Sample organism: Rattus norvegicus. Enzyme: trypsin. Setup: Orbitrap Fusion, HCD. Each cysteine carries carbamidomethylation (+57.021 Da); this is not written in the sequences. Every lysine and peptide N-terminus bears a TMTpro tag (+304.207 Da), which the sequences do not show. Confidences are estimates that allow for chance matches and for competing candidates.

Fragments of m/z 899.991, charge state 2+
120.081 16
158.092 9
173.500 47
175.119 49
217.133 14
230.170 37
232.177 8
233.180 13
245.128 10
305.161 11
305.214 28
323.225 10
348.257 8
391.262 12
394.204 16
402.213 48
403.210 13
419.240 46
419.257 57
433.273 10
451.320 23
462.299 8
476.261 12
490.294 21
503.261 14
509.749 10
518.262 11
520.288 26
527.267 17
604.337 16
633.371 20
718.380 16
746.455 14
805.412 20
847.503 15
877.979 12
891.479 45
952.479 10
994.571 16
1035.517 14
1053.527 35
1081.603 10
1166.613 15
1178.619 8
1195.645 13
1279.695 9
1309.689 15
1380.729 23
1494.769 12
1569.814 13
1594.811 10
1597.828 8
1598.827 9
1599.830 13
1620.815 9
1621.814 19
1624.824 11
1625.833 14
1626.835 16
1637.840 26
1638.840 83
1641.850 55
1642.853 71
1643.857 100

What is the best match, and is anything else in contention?
NANNSFTIITPFR (confidence 99%)

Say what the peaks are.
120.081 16 F immonium
158.092 9 y1-NH3
173.500 47 ?
175.119 49 y1
217.133 14 int PF-CO
230.170 37 ?
232.177 8 ?
233.180 13 ?
245.128 10 int PF
305.161 11 y2-NH3
305.214 28 intact tag
323.225 10 ?
348.257 8 ?
391.262 12 a1
394.204 16 ?
402.213 48 y3-NH3
403.210 13 ?
419.240 46 y3
419.257 57 b1
433.273 10 ?
451.320 23 ?
462.299 8 a2
476.261 12 ?
490.294 21 b2
503.261 14 y4-NH3
509.749 10 ?
518.262 11 ?
520.288 26 y4
527.267 17 ?
604.337 16 b3
633.371 20 y5
718.380 16 b4
746.455 14 y6
805.412 20 b5
847.503 15 y7
877.979 12 ?
891.479 45 parent-NH3(2+)
952.479 10 b6
994.571 16 y8
1035.517 14 b7-H2O
1053.527 35 b7
1081.603 10 y9
1166.613 15 b8
1178.619 8 y10-NH3
1195.645 13 y10
1279.695 9 b9
1309.689 15 y11
1380.729 23 ?
1494.769 12 ?
1569.814 13 ?
1594.811 10 ?
1597.828 8 ?
1598.827 9 ?
1599.830 13 ?
1620.815 9 ?
1621.814 19 ?
1624.824 11 ?
1625.833 14 ?
1626.835 16 ?
1637.840 26 ?
1638.840 83 ?
1641.850 55 ?
1642.853 71 ?
1643.857 100 ?

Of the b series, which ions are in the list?
b1, b2, b3, b4, b5, b6, b7, b8 and b9.

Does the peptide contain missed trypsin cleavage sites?
Zero missed sites.